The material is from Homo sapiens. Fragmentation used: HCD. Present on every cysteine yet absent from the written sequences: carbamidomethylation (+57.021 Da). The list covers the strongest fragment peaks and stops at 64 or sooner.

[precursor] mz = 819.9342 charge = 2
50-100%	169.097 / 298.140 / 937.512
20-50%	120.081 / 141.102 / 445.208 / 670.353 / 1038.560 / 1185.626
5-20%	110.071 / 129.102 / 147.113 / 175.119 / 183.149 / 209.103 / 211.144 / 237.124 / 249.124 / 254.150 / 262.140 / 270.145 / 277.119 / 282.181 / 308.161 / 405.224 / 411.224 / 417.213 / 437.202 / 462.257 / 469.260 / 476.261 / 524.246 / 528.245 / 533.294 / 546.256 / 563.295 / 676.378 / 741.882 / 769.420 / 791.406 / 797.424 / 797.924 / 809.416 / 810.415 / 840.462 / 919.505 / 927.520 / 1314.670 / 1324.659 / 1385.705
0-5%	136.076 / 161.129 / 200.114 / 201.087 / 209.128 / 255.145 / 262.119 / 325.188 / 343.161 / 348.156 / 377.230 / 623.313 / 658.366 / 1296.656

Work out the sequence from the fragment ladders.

The precursor ion (m/z 819.9342, charge 2+) has a neutral mass of 1637.854 Da.

Here is the y series, read from the C-terminus and starting from water plus a proton (19.018):
y1 147.113: +128.095 = K
y2 262.140: +115.027 = D
y4 462.257: +200.117 = a gap (could be L/I + S, or T + V, in either order)
y5 533.294: +71.037 = A
y6 670.353: +137.059 = H
y7 769.420: +99.067 = V
y8 840.462: +71.042 = A
y9 937.512: +97.050 = P
y10 1038.560: +101.048 = T
y11 1185.626: +147.066 = F
y12 1314.670: +129.044 = E
y13 1385.705: +71.035 = A
Final y -> MH+: 253.16 = a gap (could be P + R, in either order)

b series, N-terminal end first, starting from the mass of a proton (1.007):
b2 254.150: +253.143 = a gap (could be P + R, in either order)
b3 325.188: +71.038 = A

So far the sequence reads [253.143 Da]AEFTPAVHA[200.117 Da]DK, with masses in place of the unread parts.

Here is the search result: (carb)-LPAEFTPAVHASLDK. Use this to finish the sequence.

253.143 = (carb)-LP (calculated 253.143)
200.117 = SL (calculated 200.116)
The peptide's calculated mass is 1637.841 Da.

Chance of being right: 99%
Peak annotations: 147.113 -> y(1), 262.140 -> y(2), 462.257 -> y(4), 533.294 -> y(5), 670.353 -> y(6), 769.420 -> y(7), 840.462 -> y(8), 937.512 -> y(9), 469.260 -> y(9)^2, 1038.560 -> y(10), 1185.626 -> y(11), 1314.670 -> y(12), 1385.705 -> y(13), 741.882 -> y(14)^2, 254.150 -> b(2), 325.188 -> b(3), 919.505 -> y(9)-H2O, 1296.656 -> y(12)-H2O, 129.102 -> a(1), 141.102 -> int(PA-CO), 169.097 -> int(PA), 201.087 -> int(AE), 209.103 -> int(HA), 249.124 -> int(FT), 270.145 -> int(TPA), 277.119 -> int(EF), 298.140 -> int(PAE), 348.156 -> int(AEF), 405.224 -> int(PAVH), 417.213 -> int(FTPA), 445.208 -> int(PAEF), 476.261 -> int(PAVHA), 546.256 -> int(PAEFT), 563.295 -> int(PAVHAS), 110.071 -> imm H, 120.081 -> imm F